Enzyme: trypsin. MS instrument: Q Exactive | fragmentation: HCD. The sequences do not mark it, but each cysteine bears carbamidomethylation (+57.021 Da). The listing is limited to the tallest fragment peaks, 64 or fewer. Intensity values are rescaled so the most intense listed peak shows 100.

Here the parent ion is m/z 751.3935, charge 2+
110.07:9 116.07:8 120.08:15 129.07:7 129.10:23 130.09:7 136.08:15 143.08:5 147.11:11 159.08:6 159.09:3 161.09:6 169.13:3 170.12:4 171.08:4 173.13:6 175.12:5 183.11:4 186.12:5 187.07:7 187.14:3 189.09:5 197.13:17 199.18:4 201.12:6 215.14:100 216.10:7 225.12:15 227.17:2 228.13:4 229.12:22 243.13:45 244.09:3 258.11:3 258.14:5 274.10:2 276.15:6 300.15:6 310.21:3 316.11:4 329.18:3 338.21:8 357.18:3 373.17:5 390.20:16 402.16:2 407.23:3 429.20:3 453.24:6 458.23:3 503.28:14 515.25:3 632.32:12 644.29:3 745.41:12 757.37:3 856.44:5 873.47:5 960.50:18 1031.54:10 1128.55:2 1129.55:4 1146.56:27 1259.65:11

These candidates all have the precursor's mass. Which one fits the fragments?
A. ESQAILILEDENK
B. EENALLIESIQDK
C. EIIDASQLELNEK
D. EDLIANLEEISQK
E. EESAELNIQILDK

Candidate C. How many b and y ions does each candidate match? 2 for A, 3 for B, 13 for C, 3 for D and 1 for E.

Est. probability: 0.99
Fragment annotation:
215.14,a2
243.13,b2
1146.56,y10
129.10,y1-H2O
229.12,internal-ID
960.50,y8
390.20,y3
225.12,b2-H2O
503.28,y4
632.32,y5
745.41,y6
1259.65,y11
147.11,y1
1031.54,y9
338.21,b3-H2O
216.10,internal-SQ
130.09,y1-NH3
187.07,internal-DA
201.12,internal-ID-CO
453.24,b4-H2O
276.15,y2
300.15,internal-IDA
159.08,internal-AS
373.17,y3-NH3
258.14,y2-H2O
873.47,y7
856.44,y7-NH3
228.13,internal-LN
199.18,internal-II-CO
458.23,internal-SQLE
357.18,internal-ELN
757.37,b7
329.18,internal-SQL
244.09,internal-NE
1128.55,y10-H2O
227.17,internal-II
274.10,internal-DAS
402.16,internal-DASQ